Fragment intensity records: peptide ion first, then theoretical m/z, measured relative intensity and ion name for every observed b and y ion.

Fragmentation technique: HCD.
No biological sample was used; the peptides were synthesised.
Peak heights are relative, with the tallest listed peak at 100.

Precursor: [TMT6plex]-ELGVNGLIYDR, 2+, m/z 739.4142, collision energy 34
175.1190	100	y1
290.1459	4	y2
359.2128	54	b1
453.2092	8	y3
472.2969	23	b2
529.3184	19	b3
566.2933	4	y4
628.3867	19	b4
736.3988	12	y6
742.4297	12	b5
799.4511	35	b6
850.4418	15	y7
912.5352	35	b7
1006.5316	23	y9
1025.6193	19	b8
1119.6157	27	y10
1303.7096	27	b10

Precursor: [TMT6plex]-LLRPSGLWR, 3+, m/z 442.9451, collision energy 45
175.1190	81	y1
306.7234	7	b3^2+
343.2543	100	b1
355.2498	3	b4^2+
358.1979	4	y6^2+
361.1983	14	y2
398.7657	3	b5^2+
427.2765	12	b6^2+
436.2485	1	y7^2+
456.3383	33	b2
474.2823	4	y3
483.8185	1	b7^2+
492.7905	4	y8^2+
531.3038	20	y4
612.4395	1	b3
618.3358	37	y5
715.3886	54	y6
853.5457	4	b6

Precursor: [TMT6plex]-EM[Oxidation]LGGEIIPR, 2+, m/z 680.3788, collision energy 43
175.1190	53	y1
272.1717	100	y2
359.2128	72	b1
385.2558	15	y3
498.3398	42	y4
506.2482	9	b2
619.3323	3	b3
627.3824	6	y5
676.3537	3	b4
684.4039	8	y6
733.3752	6	b5
741.4254	28	y7
854.5094	17	y8
862.4178	18	b6
975.5018	2	b7

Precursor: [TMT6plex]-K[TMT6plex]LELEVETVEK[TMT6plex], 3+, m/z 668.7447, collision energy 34
294.2177	5	b1^2+
350.7597	6	b2^2+
376.2757	26	y1
415.2810	46	b3^2+
471.8231	18	b4^2+
505.3183	44	y2
536.3444	100	b5^2+
585.8785	43	b6^2+
587.4281	4	b1
604.3867	22	y3
650.3998	58	b7^2+
700.9237	27	b8^2+
705.4344	31	y4
750.4579	5	b9^2+
814.9792	5	b10^2+
829.5547	4	b3
834.4770	20	y5
933.5454	9	y6
942.6389	2	b4
1062.5880	4	y7
1071.6814	5	b5
1170.7499	1	b6
1175.6721	2	y8
1299.7925	2	b7

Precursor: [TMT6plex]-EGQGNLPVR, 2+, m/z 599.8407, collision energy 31
175.1190	68	y1
359.2128	36	b1
371.2401	22	y3
416.2343	7	b2
484.3242	8	y4
544.2928	14	b3
601.3143	3	b4
655.3886	14	y6
715.3572	59	b5
783.4471	4	y7
828.4413	100	b6
840.4686	44	y8
925.4941	3	b7
1024.5625	45	b8

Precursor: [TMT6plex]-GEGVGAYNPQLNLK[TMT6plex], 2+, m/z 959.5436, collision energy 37
287.1917	12	b1
376.2757	61	y1
416.2343	33	b2
473.2557	37	b3
489.3598	33	y2
572.3242	37	b4
603.4027	46	y3
629.3456	44	b5
700.3827	66	b6
716.4868	29	y4
844.5453	7	y5
863.4460	45	b7
941.5981	75	y6
977.4890	100	b8
1055.6411	17	y7
1074.5417	4	b9
1202.6003	18	b10
1218.7043	9	y8
1289.7415	3	y9
1315.6843	8	b11
1346.7629	11	y10
1429.7273	9	b12
1445.8314	1	y11
1502.8528	4	y12
1542.8114	4	b13

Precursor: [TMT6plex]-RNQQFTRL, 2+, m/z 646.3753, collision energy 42
288.2030	45	y2
378.7193	90	b4^2+
386.2713	80	b1
452.2535	70	b5^2+
500.3142	80	b2
502.7774	75	b6^2+
536.3191	30	y4
580.8279	70	b7^2+
628.3728	70	b3
664.3777	30	y5
756.4314	70	b4
792.4363	35	y6
906.4792	100	y7

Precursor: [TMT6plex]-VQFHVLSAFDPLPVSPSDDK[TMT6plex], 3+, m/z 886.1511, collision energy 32
329.2386	5	b1
371.2159	57	b4^2+
376.2757	47	y1
395.7108	18	y5^2+
420.7501	47	b5^2+
439.2269	26	y6^2+
457.2972	6	b2
477.2921	38	b6^2+
491.3027	24	y2
520.8082	31	b7^2+
537.2875	50	y8^2+
556.3267	15	b8^2+
604.3656	13	b3
606.3297	9	y3
629.8609	10	b9^2+
642.3558	5	y10^2+
687.3744	100	b10^2+
693.3616	10	y4
735.9008	20	b11^2+
741.4245	24	b4
790.4144	85	y5
792.4428	19	b12^2+
840.4929	28	b5
840.9692	2	b13^2+
877.4465	57	y6
953.5770	15	b6
976.5148	10	y7
1040.6090	4	b7
1073.5676	73	y8
1111.6461	6	b8
1186.6517	4	y9
1258.7146	4	b9
1283.7045	11	y10
1373.7415	14	b10